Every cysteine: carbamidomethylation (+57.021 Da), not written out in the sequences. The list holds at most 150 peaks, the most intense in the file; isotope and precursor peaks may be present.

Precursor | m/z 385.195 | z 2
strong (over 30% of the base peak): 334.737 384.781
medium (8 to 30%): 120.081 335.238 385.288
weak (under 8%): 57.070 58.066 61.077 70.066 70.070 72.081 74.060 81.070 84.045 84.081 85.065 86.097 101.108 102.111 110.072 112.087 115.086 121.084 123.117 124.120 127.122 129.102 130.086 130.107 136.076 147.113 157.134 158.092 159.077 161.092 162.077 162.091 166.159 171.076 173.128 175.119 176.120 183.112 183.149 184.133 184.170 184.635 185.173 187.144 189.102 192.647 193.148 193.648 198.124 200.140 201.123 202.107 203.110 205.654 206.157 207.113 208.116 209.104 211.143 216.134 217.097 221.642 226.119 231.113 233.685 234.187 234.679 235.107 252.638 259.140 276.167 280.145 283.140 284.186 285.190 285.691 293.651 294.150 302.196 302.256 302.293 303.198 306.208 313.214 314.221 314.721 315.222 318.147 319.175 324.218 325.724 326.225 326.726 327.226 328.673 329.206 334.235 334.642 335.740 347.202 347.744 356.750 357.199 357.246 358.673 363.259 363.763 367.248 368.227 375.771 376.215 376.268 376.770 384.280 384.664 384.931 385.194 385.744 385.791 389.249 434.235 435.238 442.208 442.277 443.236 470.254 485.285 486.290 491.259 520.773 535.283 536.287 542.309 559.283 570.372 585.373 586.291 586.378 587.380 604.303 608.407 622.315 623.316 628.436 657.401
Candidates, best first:
* FSTSATR 99%
Modifications: none; Chemical formula: C32H52N10O12; Bonds covered: 6 of 6; Protein's organism: Ectocarpus siliculosus; Residues the ladder does not order: none
Assigned peaks: 74.060 (Imm-T); 112.087 (Imm-R-NH3); 120.081 (Imm-F); 121.084 (Imm-F isotope); 158.092 (y1-NH3); 175.119 (y1); 176.120 (y1 isotope); 207.113 (a2); 208.116 (a2 isotope); 217.097 (b2-H2O); 235.107 (b2); 259.140 (y2-NH3); 276.167 (y2); 318.147 (b3-H2O); 347.202 (y3); 385.194 (precursor++); 434.235 (y4); 435.238 (y4 isotope); 535.283 (y5); 536.287 (y5 isotope); 604.303 (y6-H2O); 622.315 (y6); 623.316 (y6 isotope)

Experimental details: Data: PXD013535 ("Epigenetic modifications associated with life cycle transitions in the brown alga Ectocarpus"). The sample comes from Ectocarpus siliculosus. Sample details: strain: Ec32; material: histones from isolated nuclei; extract: acid-extracted histones, SDS-PAGE gel band, protease digest. Enzyme used for proteolysis: trypsin. Fragmentation was carried out by HCD, with Q Exactive HF-X as the instrument.